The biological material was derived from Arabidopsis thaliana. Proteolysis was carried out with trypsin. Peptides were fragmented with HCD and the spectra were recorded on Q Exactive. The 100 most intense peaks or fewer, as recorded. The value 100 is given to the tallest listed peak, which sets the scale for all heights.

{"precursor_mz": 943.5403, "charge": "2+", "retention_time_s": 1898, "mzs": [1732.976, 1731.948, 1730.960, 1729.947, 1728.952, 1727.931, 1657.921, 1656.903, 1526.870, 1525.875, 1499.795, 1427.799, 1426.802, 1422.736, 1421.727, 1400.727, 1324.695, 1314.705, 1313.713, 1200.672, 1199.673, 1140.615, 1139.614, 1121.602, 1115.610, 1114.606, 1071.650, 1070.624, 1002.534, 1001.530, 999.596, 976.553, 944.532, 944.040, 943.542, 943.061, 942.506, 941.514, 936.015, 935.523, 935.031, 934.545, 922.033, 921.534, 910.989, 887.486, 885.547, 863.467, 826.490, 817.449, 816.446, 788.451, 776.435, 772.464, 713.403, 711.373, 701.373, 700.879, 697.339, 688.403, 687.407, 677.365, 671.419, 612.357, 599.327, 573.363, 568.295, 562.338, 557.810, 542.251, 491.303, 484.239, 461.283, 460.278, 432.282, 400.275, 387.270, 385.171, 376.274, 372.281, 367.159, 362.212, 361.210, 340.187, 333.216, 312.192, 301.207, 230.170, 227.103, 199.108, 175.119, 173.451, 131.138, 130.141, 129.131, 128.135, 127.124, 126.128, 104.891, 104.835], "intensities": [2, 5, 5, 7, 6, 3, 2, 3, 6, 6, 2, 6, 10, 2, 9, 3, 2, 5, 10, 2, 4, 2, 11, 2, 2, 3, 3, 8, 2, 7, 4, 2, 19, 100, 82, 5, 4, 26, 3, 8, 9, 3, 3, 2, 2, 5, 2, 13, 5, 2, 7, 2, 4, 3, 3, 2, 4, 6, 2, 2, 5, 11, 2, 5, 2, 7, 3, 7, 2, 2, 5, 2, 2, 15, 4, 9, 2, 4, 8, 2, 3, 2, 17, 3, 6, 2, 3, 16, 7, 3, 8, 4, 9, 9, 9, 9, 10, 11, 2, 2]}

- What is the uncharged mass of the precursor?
  Result 1885.066 Da; calc: (m/z − 1.00728) × 2.

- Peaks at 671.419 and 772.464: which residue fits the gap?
  Gap: 101.045 | Match: threonine (T) | Residue mass: 101.048

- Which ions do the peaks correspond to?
  y1 175.119; y3 387.270; y6 671.419; y7 772.464; y8 885.547; y9 999.596; y10 1070.624; y11 1199.673; y12 1313.713; y13 1426.802; y14 1525.875; b1 361.210; b2 460.278; b3 573.363; b4 687.407; b5 816.446; b6 887.486; b7 1001.530; b8 1114.606; b11 1400.727; b12 1499.795; a1 333.216; a2 432.282; a5 788.451; parent-H2O(2+) 934.545; parent-NH3(2+) 935.031; parent(2+) 943.542; whole tag 230.170; reporter ion 126.128; reporter ion 127.124; reporter ion 128.135; reporter ion 129.131; reporter ion 130.141; reporter ion 131.138; b1 13C 362.212; b2 13C 461.283; b5 13C 817.449; parent(2+) 13C 944.040; b7 13C 1002.534; b8 13C 1115.610; y11 13C 1200.672; y13 13C 1427.799; y14 13C 1526.870

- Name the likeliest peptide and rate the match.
  [TMT6plex]-MVLNEANLTNAVLVR (99%)